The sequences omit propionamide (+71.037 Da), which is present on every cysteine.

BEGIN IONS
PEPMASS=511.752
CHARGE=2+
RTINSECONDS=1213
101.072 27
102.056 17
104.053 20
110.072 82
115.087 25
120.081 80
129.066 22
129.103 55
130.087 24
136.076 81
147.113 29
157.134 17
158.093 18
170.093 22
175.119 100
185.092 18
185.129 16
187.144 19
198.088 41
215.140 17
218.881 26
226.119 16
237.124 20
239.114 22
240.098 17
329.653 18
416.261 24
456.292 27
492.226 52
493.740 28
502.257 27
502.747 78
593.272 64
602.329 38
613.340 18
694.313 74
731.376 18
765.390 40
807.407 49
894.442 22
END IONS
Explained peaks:
175.119 y1+
492.226 y4+
593.272 y5+
694.313 y6+
807.407 y7+
894.442 y8+
158.093 y1-NH3+
198.088 b2-H2O+
101.072 a1+
502.747 precursor-H2O++
102.056 imm. E
104.053 imm. M
Best match: QSLTTGMER 0.99
Modified residues: none | Formula: C40H71N13O16S | Theoretical neutral mass: 1021.4862 Da | Backbone bonds with an ion: 6 of 8 | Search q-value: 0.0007 | Measured neutral mass: 1021.489 Da | Peptide ends: one end was not made by the enzyme | Order taken from the database: G6-E8

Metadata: The digestion used trypsin. Instrument = Q Exactive.